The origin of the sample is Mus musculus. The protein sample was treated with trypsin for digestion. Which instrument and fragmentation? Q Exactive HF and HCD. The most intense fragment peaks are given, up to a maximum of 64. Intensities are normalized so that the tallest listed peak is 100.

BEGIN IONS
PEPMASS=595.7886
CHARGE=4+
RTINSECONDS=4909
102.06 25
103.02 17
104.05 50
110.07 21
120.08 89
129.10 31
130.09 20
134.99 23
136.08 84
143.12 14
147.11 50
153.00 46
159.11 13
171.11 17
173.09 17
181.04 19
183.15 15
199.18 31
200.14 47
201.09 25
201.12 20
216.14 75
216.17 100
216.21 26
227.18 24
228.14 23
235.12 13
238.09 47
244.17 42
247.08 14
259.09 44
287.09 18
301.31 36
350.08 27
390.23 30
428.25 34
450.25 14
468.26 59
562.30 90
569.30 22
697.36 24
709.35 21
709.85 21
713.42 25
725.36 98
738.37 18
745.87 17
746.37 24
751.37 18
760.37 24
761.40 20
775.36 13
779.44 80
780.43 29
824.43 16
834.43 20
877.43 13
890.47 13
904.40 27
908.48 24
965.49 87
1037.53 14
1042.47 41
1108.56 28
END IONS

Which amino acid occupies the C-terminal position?
Lysine, symbol K.

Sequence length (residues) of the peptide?
20 residues in total.

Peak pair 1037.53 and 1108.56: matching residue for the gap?
The two peaks differ by 71.03; this matches alanine (A), residue mass 71.04.

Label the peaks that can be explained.
mz,ion
102.06,imm E
104.05,imm M
110.07,imm H
129.10,y1-18
130.09,y1-17
136.08,imm Y
147.11,y1
228.14,y6^3
350.08,internal CDM
390.23,y7^2
450.25,y4-18
468.26,y4
562.30,b4
569.30,y5
725.36,b5
779.44,y7
824.43,b6
890.47,y8-18
908.48,y8
1037.53,y9
1042.47,b8
1108.56,y10

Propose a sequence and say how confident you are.
  RYIEYVCDMVAEEPITPHSK | 0.99

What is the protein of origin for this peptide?
Cyclin-G-associated kinase (Gak, Q99KY4), residues 552 to 571.

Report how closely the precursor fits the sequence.
The calculated value is m/z 595.7883, and the resulting error is +0.6 ppm.

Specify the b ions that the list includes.
b4, b5, b6 and b8.